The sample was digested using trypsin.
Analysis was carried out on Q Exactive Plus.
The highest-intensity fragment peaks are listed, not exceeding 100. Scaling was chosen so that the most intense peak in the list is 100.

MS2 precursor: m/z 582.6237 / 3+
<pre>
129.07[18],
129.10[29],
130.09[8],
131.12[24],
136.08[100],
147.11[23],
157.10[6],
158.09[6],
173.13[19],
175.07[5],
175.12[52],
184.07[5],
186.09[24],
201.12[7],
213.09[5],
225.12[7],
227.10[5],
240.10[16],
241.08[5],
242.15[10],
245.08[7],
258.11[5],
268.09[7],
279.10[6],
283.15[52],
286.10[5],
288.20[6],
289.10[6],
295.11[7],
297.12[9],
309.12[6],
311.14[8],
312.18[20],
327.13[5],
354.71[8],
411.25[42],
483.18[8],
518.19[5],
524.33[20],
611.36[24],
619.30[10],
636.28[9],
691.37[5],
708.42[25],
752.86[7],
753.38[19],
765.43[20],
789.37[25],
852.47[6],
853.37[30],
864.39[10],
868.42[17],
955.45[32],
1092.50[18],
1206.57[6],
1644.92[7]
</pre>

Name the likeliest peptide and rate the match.
IQGQLNHSDSSQYIR
How sure: 0.99

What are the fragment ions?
{"immonium Y": 136.08, "y1": 175.12, "y8": 955.45, "y6": 753.38, "y9": 1092.50, "y7": 868.42, "b2": 242.15, "y13^2": 752.86, "b2-17": 225.12, "y2": 288.20, "y10": 1206.57, "y1-17": 158.09}